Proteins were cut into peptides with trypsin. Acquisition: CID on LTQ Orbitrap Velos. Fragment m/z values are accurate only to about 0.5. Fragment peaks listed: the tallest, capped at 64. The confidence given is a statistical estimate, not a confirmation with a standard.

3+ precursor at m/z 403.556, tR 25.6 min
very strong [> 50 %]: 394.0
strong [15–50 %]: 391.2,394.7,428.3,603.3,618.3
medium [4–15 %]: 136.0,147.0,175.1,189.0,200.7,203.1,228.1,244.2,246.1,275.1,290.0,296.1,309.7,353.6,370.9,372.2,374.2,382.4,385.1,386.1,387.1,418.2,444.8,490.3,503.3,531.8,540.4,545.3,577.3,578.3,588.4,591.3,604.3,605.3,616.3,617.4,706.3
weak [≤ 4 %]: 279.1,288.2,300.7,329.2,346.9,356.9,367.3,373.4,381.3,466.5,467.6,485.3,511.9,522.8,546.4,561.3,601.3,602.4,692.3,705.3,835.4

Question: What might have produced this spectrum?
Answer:
- M[+15.9949]TKLTDEVKK: secure

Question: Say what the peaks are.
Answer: 147.0 (y1+), 275.1 (y2+), 309.7 (y5++), 353.6 (b6++), 374.2 (y3+), 418.2 (b7++), 485.3 (y4-H2O+), 490.3 (b4+), 503.3 (y4+), 531.8 (b9++ or y9++), 591.3 (b5+), 618.3 (y5+), 706.3 (b6+), 835.4 (b7+)

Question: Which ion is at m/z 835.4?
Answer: The m/z 835.4 peak is b7+, meaning the first 7 residues (MTKLTDE), charge 1+.

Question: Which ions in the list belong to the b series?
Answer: b4, b5, b6 and b7.

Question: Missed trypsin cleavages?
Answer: 2 altogether: after K3 and K9.